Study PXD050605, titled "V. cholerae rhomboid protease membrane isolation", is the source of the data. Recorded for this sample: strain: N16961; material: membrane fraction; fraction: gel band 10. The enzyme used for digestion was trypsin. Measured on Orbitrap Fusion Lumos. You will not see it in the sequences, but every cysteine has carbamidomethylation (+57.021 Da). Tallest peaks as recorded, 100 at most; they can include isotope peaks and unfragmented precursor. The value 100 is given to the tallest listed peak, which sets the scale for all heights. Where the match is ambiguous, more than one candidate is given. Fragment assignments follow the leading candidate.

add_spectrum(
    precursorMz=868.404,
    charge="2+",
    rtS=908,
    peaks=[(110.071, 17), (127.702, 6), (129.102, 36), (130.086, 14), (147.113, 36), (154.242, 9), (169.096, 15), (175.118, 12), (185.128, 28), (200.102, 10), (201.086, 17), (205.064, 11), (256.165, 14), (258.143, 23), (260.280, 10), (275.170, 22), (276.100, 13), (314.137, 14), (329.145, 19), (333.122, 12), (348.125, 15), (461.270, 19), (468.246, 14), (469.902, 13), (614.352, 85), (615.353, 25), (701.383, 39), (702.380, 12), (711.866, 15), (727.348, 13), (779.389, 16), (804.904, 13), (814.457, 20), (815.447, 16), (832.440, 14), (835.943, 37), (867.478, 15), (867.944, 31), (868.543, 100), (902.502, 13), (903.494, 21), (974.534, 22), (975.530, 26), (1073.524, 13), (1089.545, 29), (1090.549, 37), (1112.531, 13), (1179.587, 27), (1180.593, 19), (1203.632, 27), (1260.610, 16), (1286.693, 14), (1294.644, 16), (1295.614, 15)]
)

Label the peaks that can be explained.
147.113 y1 +K, 275.170 y2 +Q, 614.352 y5 +PEL, 701.383 y6 +S, 814.457 y7 +L, 1260.610 y11, 201.086 b2 +AE, 329.145 b3 +Q, 129.102 y1-H2O, 130.086 y1-NH3, 258.143 y2-NH3, 333.122 int. QM(+15.99)G, 468.246 int. PELQ, 615.353 y5 isotope, 702.380 y6 isotope

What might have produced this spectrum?
AEQM(+15.99)GM(+15.99)QNLSPELQK
Certainty: 0.99

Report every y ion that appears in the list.
y1, y2, y5, y6, y7 and y11.

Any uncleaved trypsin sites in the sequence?
Zero missed sites.

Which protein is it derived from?
Sec-independent protein translocase protein TatB (tatB, P57063), residues 66 to 80.